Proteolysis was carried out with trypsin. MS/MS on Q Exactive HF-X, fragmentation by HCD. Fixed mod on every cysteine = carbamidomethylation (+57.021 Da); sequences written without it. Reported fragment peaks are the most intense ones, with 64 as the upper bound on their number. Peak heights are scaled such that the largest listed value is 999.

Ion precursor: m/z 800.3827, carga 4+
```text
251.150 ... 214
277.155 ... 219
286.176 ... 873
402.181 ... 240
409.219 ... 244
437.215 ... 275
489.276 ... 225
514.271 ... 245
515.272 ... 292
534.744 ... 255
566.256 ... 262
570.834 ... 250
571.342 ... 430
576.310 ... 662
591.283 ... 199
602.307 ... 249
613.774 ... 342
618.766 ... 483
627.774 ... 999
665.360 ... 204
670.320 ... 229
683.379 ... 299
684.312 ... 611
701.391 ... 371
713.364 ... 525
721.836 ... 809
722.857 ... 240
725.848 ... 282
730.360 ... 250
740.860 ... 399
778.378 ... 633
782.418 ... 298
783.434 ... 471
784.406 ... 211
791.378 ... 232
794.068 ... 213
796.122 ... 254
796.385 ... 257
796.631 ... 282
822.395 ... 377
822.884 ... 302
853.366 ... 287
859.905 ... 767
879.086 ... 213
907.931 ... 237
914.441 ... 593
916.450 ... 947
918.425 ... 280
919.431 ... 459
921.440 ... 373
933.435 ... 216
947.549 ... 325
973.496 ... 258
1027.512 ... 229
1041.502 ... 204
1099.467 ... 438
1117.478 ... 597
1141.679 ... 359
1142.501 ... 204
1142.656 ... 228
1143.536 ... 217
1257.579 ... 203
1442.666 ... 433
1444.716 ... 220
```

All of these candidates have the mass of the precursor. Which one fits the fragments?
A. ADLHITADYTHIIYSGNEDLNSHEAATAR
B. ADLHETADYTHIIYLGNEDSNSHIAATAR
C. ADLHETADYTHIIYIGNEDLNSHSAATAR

Which one? C, ADLHETADYTHIIYIGNEDLNSHSAATAR.

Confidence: 99%
Peak identities:
251.150  internal LH
277.155  internal IY
409.219  a4
437.215  b4
489.276  y5
514.271  y10++
566.256  b5
576.310  y6
618.766  b11-H2O++
627.774  b11++
684.312  b12++
713.364  y7
721.836  y14++
740.860  b13++
778.378  y15++
796.122  prec-NH3++++
822.395  b14++
853.366  b8
859.905  y16++
907.931  y17-NH3++
914.441  y9
916.450  y17++
921.440  y25+++
1027.512  y10
1041.502  y19++
1099.467  b10-H2O
1117.478  b10
1442.666  y14